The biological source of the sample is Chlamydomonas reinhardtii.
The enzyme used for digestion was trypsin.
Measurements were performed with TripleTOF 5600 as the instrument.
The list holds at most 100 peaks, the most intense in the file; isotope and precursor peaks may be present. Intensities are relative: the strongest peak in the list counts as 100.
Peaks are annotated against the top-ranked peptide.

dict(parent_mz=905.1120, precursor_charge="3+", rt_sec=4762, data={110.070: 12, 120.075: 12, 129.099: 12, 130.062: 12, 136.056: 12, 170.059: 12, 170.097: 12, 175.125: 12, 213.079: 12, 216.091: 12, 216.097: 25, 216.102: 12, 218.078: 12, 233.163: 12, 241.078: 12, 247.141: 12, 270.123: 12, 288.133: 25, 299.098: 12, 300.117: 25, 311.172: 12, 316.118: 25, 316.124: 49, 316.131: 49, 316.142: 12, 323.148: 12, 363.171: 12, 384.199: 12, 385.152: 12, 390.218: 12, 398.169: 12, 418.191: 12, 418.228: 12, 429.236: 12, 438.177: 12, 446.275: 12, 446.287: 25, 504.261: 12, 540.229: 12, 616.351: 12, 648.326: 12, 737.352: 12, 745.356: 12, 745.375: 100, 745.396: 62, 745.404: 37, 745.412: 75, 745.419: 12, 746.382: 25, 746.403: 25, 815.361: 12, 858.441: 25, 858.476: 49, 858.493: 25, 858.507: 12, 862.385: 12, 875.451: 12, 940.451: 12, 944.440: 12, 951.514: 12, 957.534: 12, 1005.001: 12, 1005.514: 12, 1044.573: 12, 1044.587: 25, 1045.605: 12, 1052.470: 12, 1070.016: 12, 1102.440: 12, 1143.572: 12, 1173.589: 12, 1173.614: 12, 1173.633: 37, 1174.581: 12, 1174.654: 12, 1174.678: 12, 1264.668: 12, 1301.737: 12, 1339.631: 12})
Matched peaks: [(288.133, "a2"), (316.131, "b2"), (429.236, "int. ESVL"), (446.275, "y4"), (648.326, "y6"), (745.396, "y7"), (858.476, "y8"), (957.534, "y9"), (1005.001, "y18(2+)"), (1044.573, "y10"), (1173.614, "y11")]
Peptide: WELFEEQSAEYKESVLPSDVTAR
Confidence: high, 90%
Lower-ranked matches: none in contention
Chemical formula: C121H181N29O42 | Matched intensity: 19% | Bond coverage: 9 of 22 | Protein: transketolase (CHLRE_02g080200v5, A8IAN1) | Residues: 639-661 | Species: Chlamydomonas reinhardtii | Precursor neutral mass: 2712.314 Da | Peptide ends: one end was not made by the enzyme